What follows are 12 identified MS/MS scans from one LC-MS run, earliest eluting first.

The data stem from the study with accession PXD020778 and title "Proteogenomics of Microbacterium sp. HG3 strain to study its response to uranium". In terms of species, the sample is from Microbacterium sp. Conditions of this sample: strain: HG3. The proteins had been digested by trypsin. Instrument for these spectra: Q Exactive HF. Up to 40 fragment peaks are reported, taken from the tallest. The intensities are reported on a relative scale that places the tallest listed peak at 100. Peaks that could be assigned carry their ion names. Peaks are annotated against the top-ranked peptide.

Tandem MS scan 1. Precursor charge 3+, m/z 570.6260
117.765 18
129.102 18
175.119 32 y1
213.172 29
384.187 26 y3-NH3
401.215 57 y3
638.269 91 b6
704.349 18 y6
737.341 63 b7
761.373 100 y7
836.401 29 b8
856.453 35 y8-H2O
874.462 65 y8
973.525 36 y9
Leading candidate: HPAGM[Oxidation]QVVLGTTTPER
Estimated confidence: 90%
Mods: oxidation on M5
Monoisotopic mass: 1708.8567 Da
Precursor error: -0.3 ppm
Backbone bonds with an ion: 7 of 15
Neutral mass: 1708.856 Da
Order taken from the database: H1-Q6, P14-E15

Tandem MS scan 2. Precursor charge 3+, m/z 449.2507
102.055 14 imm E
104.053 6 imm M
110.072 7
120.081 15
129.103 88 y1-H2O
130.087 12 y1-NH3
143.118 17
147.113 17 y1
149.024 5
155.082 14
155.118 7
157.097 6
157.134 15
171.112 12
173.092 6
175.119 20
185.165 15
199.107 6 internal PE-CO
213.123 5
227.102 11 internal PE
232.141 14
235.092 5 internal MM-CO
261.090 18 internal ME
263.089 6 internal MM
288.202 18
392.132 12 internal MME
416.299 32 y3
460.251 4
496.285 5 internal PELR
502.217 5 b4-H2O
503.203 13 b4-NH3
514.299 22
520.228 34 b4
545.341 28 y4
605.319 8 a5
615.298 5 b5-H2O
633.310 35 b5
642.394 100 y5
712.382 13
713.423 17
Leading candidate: KMMEIAPELRK
Estimated confidence: 99%
Mods: none
Monoisotopic mass: 1344.7258 Da
Precursor error: +3.3 ppm
Backbone bonds with an ion: 6 of 10
Neutral mass: 1344.730 Da
Order taken from the database: K1-E4, L9-R10

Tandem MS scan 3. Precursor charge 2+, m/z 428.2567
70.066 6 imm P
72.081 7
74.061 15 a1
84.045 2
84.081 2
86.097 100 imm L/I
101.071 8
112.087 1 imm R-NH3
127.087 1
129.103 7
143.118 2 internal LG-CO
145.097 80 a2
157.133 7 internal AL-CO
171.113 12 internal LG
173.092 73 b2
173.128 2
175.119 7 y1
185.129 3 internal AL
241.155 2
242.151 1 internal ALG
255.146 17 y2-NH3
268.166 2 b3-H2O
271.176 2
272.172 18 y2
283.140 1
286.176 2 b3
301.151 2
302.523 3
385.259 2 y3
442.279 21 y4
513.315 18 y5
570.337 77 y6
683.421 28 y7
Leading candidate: TALGAGIPR
Estimated confidence: 99%
Mods: none
Monoisotopic mass: 854.4974 Da
Precursor error: +1.7 ppm
Backbone bonds with an ion: 7 of 8
Neutral mass: 854.499 Da
Order taken from the database: T1-A2

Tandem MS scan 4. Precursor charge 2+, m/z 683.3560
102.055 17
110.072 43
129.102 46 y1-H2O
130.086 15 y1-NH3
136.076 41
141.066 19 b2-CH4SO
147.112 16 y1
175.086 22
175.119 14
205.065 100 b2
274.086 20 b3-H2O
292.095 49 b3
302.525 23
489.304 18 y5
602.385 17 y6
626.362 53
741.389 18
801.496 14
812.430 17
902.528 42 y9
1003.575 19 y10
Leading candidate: M[Oxidation]GSATTQALAASIK
Estimated confidence: 99%
Mods: oxidation on M1
Monoisotopic mass: 1364.6970 Da
Precursor error: +0.4 ppm
Backbone bonds with an ion: 7 of 13
Neutral mass: 1364.697 Da
Order taken from the database: M1-G2, T6-A8, A10-I13

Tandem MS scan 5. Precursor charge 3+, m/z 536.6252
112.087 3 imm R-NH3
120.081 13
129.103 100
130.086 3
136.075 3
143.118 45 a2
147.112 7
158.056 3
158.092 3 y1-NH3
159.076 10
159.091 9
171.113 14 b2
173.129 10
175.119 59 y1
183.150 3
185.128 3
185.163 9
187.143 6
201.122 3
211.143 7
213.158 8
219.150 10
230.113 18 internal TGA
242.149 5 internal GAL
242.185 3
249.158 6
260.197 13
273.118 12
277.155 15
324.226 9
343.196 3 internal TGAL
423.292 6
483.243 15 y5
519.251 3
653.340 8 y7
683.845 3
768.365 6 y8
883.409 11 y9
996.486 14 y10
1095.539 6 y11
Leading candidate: AVTGALVLDDGLGGGHR
Estimated confidence: 90%
Mods: none
Monoisotopic mass: 1606.8427 Da
Precursor error: +6.9 ppm
Backbone bonds with an ion: 8 of 16
Neutral mass: 1606.854 Da
Order taken from the database: A1-V2, T3-L6, G11-L12, G13-H16

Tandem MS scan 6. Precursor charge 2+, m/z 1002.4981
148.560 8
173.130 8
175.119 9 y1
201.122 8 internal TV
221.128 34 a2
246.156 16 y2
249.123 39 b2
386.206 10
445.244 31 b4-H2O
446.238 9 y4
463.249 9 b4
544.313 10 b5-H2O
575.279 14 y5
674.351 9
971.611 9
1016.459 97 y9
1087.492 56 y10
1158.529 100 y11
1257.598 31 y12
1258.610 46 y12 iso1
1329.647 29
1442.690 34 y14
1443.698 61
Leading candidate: TFLTVNAVAAPTQDEAEAR
Estimated confidence: 90%
Mods: none
Monoisotopic mass: 2002.9960 Da
Precursor error: -7.2 ppm
Backbone bonds with an ion: 11 of 18
Neutral mass: 2002.982 Da
Order taken from the database: T1-F2, L3-T4, N6-A7, P11-D14, A16-E17

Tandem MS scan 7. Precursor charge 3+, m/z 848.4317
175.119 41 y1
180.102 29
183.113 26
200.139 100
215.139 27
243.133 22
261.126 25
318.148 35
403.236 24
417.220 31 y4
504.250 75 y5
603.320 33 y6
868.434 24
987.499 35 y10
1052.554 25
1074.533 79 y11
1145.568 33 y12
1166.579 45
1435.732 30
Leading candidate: LADGTAQLATGAQSLASGAQQVSAGNR
Estimated confidence: 90%
Mods: none
Monoisotopic mass: 2542.2736 Da
Precursor error: -0.1 ppm
Backbone bonds with an ion: 7 of 26
Neutral mass: 2542.273 Da
Order taken from the database: L1-L15, G18-Q21, A24-N26

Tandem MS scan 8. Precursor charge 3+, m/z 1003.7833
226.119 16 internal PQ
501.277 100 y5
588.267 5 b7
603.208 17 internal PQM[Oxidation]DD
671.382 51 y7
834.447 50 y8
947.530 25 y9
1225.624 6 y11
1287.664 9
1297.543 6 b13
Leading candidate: GVGDSTAVTC[Carbamidomethyl]YDAPQM[Oxidation]DDYLYGIPSAAR
Estimated confidence: 90%
Mods: carbamidomethylation on C10 and oxidation on M16
Monoisotopic mass: 3008.3168 Da
Precursor error: +3.7 ppm
Backbone bonds with an ion: 7 of 27
Neutral mass: 3008.328 Da
Order taken from the database: G1-A7, V8-A13, P14-D17, D18-Y19, G22-I23, P24-R28

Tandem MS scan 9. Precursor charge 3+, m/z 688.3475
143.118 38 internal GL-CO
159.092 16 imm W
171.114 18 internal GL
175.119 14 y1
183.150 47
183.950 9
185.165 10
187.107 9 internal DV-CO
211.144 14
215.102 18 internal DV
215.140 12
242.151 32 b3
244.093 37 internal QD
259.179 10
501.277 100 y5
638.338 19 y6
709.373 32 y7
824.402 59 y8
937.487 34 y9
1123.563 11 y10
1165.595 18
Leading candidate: AGLQDVIENWLDAHPASAR
Estimated confidence: 90%
Mods: none
Monoisotopic mass: 2062.0232 Da
Precursor error: -1.2 ppm
Backbone bonds with an ion: 8 of 18
Neutral mass: 2062.021 Da
Order taken from the database: A1-L3, Q4-N9, P15-A18

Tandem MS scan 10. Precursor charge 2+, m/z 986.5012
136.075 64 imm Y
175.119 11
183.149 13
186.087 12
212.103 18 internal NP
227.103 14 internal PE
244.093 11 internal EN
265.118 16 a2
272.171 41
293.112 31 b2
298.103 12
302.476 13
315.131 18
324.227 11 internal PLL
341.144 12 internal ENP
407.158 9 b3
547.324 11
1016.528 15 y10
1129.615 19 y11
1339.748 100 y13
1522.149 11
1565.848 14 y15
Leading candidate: YENPEPLLAEIAGLDEAK
Estimated confidence: 90%
Mods: none
Monoisotopic mass: 1970.9837 Da
Precursor error: +2.1 ppm
Backbone bonds with an ion: 5 of 17
Neutral mass: 1970.988 Da
Order taken from the database: Y1-E2, P4-E5, P6-L7, A9-K18

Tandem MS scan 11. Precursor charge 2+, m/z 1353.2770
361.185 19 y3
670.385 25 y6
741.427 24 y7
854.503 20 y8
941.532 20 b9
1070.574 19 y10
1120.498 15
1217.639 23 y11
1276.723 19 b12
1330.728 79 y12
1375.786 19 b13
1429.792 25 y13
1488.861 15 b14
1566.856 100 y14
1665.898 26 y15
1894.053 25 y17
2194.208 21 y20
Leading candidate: VLSVIGDKEVVHVLFSEIAPLVADR
Estimated confidence: 90%
Mods: none
Monoisotopic mass: 2704.5164 Da
Precursor error: +8.5 ppm
Backbone bonds with an ion: 13 of 24
Neutral mass: 2704.539 Da
Order taken from the database: V1-I5, G6-K8, S16-E17, P20-V22, A23-R25

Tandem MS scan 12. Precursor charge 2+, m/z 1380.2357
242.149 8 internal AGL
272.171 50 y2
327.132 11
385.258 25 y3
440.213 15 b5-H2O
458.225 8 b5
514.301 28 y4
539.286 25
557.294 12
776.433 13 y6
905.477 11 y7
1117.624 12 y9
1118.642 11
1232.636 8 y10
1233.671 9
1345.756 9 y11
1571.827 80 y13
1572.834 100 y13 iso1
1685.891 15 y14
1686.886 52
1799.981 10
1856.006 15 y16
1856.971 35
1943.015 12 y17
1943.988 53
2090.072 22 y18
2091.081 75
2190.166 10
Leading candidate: LSEAGLVFSGLNPELDLVEYVELPR
Estimated confidence: 95%
Mods: none
Monoisotopic mass: 2758.4429 Da
Precursor error: +5.0 ppm
Backbone bonds with an ion: 14 of 24
Neutral mass: 2758.457 Da
Order taken from the database: L1-G5, L6-V7, G10-L11, P13-E14, L17-V18, Y20-V21, P24-R25